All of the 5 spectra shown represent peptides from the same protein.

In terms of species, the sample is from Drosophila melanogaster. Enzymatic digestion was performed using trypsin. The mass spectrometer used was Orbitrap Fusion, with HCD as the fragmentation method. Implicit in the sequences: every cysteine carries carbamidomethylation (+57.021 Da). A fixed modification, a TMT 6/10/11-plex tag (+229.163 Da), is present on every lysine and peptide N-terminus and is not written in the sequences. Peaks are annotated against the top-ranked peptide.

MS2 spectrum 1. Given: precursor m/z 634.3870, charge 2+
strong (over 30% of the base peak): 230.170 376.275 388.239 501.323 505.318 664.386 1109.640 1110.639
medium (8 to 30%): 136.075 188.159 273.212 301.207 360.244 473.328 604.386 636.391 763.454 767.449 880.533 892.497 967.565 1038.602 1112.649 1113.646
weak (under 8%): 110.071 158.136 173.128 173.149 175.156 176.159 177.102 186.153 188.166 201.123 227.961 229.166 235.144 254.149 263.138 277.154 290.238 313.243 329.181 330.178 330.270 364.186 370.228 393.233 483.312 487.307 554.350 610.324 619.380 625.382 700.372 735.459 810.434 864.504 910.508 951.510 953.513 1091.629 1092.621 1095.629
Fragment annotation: cleaved tag = 230.170, b4 = 664.386, b3 = 501.323, b2 = 388.239, y1 = 376.275, y2 = 505.318, y4 = 767.449, y3 = 604.386, b1 = 301.207, b5 = 763.454, y6 = 967.565, b6 = 892.497, a1 = 273.212, a3 = 473.328, a4 = 636.391, y5 = 880.533, imm(Y) = 136.075, a2 = 360.244, a5 = 735.459, int(SLY) = 364.186, b3-H2O = 483.312, precursor-H2O²⁺ = 625.382, y2-H2O = 487.307, b2-H2O = 370.228, a6 = 864.504, int(SL) = 201.123, int(SL-CO) = 173.128, int(YV-CO) = 235.144, int(YV) = 263.138, int(LY) = 277.154
Sequence: ASLYVEK
Chance of being right: 99%
Could also be: -

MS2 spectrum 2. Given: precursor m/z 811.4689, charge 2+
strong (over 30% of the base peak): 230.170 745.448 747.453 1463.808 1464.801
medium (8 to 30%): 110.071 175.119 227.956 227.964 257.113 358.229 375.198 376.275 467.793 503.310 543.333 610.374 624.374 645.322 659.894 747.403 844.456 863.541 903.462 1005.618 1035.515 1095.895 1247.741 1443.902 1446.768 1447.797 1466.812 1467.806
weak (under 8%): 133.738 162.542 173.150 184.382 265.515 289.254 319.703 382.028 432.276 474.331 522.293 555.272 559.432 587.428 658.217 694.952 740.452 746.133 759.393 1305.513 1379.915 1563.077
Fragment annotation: cleaved tag = 230.170, y1 = 175.119, b5²⁺ = 503.310, b7²⁺ = 624.374, y9 = 1035.515, b3 = 863.541, b5 = 1005.618, y3 = 375.198, b7 = 1247.741, b8²⁺ = 659.894, b1 = 587.428, y7 = 759.393, a1 = 559.432
Sequence: KFEAALEAER
Chance of being right: 99%
Could also be: -

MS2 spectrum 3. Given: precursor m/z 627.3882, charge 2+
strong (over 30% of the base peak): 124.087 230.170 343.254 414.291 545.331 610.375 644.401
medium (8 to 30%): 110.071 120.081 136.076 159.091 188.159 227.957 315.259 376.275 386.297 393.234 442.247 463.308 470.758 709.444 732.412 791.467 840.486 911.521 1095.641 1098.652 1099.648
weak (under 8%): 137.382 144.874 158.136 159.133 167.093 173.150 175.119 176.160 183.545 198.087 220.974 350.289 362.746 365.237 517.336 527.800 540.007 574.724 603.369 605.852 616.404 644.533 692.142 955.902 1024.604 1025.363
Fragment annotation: cleaved tag = 230.170, b3 = 545.331, b1 = 343.254, b2 = 414.291, y3 = 610.375, b4 = 644.401, y1 = 376.275, y6 = 911.521, y2 = 463.308, a1 = 315.259, y4 = 709.444, imm(F) = 120.081, y5 = 840.486, b5 = 791.467, a2 = 386.297, a3 = 517.336, a4 = 616.404
Sequence: LAMVFSK
Chance of being right: 99%
Could also be: -

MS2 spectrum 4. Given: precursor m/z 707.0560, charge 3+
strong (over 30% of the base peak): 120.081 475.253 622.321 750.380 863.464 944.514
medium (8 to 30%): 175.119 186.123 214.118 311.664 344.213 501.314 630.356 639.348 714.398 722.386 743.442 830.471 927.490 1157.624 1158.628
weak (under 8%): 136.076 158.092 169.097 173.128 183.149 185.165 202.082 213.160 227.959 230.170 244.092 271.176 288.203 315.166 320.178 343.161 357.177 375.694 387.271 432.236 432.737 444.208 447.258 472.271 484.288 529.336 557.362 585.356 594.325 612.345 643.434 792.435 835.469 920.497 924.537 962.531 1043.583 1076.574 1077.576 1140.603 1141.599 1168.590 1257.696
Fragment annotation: b4 = 750.380, b2 = 475.253, b3 = 622.321, imm(F) = 120.081, b5 = 863.464, y8 = 944.514, y1 = 175.119, b1 = 344.213, int(VN) = 214.118, y10+i = 1158.628, y10 = 1157.624, int(VN-CO) = 186.123, y4 = 501.314, a4 = 722.386, y7 = 830.471, y5 = 630.356, y6 = 743.442, y8-NH3 = 927.490, y9 = 1043.583, a3 = 594.325, b6 = 962.531, y2 = 288.203, a5 = 835.469, cleaved tag = 230.170, y10-NH3+i = 1141.599, y10-NH3 = 1140.603, a2 = 447.258, y2-NH3 = 271.176, int(LV-CO) = 185.165, y4-NH3 = 484.288, int(EN) = 244.092, int(NSLE) = 444.208, b7 = 1076.574, int(LV) = 213.160, int(NSL) = 315.166, y5-H2O = 612.345, int(LEN) = 357.177, int(NS) = 202.082, y1-NH3 = 158.092, int(ENV) = 343.161, y3 = 387.271
Sequence: NMFQLVNVNSLENVIR
Chance of being right: 99%
Could also be: -

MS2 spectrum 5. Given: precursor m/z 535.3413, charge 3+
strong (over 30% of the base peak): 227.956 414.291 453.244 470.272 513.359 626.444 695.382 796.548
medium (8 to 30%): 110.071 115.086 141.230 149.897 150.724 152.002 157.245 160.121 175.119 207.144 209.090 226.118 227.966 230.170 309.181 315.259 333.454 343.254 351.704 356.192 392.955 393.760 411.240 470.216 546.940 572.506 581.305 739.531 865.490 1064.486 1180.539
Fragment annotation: y6 = 695.382, b4 = 626.444, b3 = 513.359, y4 = 470.272, b6 = 796.548, b2 = 414.291, y4-NH3 = 453.244, int(PQ) = 226.118, y8 = 865.490, b5 = 739.531, cleaved tag = 230.170, y1 = 175.119, b1 = 343.254, y5-NH3 = 581.305, y3-NH3 = 356.192, a1 = 315.259
Sequence: LAVLLGLPQPPTR
Chance of being right: 99%
Could also be: -

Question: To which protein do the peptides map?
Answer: Eukaryotic translation initiation factor 3 subunit A (eIF3a, Q9VN25).

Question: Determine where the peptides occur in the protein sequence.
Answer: NMFQLVNVNSLENVIR (78-93), LAMVFSK (283-289), LAVLLGLPQPPTR (359-371), ASLYVEK (772-778), KFEAALEAER (781-790).

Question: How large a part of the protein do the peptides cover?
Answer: Of the 1140 residues in the protein, the peptides cover 53, or 5%.